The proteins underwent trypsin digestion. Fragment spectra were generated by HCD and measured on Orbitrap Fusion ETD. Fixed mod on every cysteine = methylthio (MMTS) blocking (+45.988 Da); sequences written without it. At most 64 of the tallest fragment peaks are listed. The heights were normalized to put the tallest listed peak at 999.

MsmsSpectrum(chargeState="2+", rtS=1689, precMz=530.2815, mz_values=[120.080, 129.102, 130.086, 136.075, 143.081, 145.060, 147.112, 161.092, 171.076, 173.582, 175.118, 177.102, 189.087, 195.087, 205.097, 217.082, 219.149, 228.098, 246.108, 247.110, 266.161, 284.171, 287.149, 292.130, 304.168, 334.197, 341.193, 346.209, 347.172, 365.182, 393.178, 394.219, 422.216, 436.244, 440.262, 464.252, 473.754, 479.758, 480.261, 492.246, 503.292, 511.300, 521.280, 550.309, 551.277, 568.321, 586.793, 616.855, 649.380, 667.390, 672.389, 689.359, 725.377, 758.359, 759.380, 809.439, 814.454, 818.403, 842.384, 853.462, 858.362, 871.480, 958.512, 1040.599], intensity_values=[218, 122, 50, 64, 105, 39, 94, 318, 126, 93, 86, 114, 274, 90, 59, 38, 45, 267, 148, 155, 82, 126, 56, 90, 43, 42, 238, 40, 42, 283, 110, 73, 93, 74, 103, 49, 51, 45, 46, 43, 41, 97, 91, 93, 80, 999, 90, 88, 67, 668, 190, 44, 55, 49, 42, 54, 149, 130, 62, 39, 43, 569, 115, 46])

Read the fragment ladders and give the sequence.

The 2+ precursor at m/z 530.2815 corresponds to a neutral mass of 1058.548 Da.

y series, read from the C-terminus, beginning at water plus a proton (19.018):
y1 147.112: +128.094 = K
y2 284.171: +137.059 = H
y3 341.193: +57.022 = G
y4 440.262: +99.069 = V
y5 511.300: +71.038 = A
y6 568.321: +57.021 = G
y7 667.390: +99.069 = V
y8 814.454: +147.064 = F
y9 871.480: +57.026 = G
y10 958.512: +87.032 = S
MH+ exceeds the last y ion by 101.04, corresponding to T

b series | from N-terminus | start H+ (1.007):
b2 189.087: +188.080 = a gap that could be G + M, or S + T
b3 246.108: +57.021 = G
b4 393.178: +147.070 = F
b5 492.246: +99.068 = V

The peptide that matches is TSGFVGAVGHK, with a calculated mass of 1058.551 Da.

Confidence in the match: 0.99
Ion assignments: y1 147.11, y2 284.17, y3 341.19, y4 440.26, y5 511.30, y6 568.32, y7 667.39, y7++ 334.20, y8 814.45, y9 871.48, y9++ 436.24, y10 958.51, y10++ 479.76, b2 189.09, b3 246.11, b4 393.18, b5 492.25, y1-H2O 129.10, y1-NH3 130.09, y2-H2O 266.16, b2-H2O 171.08, b3-H2O 228.10, a2 161.09, a4 365.18, a5 464.25, precursor-H2O++ 521.28, int SG 145.06, int GF-CO 177.10, int GH 195.09, int GF 205.10, int SGF 292.13, int GFV 304.17, immonium F 120.08, y10++ 13C 480.26